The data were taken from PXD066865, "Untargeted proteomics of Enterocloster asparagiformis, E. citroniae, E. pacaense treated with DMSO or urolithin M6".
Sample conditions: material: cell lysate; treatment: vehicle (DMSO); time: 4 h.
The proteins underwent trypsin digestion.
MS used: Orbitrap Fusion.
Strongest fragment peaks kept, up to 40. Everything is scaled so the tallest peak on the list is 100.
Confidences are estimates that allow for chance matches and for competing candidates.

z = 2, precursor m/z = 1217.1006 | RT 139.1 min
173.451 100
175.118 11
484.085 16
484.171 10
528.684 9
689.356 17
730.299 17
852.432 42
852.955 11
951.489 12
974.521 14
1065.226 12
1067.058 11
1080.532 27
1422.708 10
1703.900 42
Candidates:
1) ADDPSPFPALTQIEVYGTEVQR 90%
Elemental formula: C108H165N27O37 | Precursor mass error: +0.3 ppm | Intensity explained: 53% | Bonds covered: 8 of 21 | From protein: Carbohydrate-binding protein (CLOSTASPAR_04511, C0D5G5) | Taxon: [Clostridium] asparagiforme | Residues the ladder does not order: A1-S5, P6-F7, P8-L10, T11-I13, G17-Q21
Labelled peaks: 175.118: y1, 689.356: y6, 852.432: y7, 951.489: y8, 1080.532: y9, 1422.708: y12, 1703.900: y15, 974.521: y17++, 730.299: b7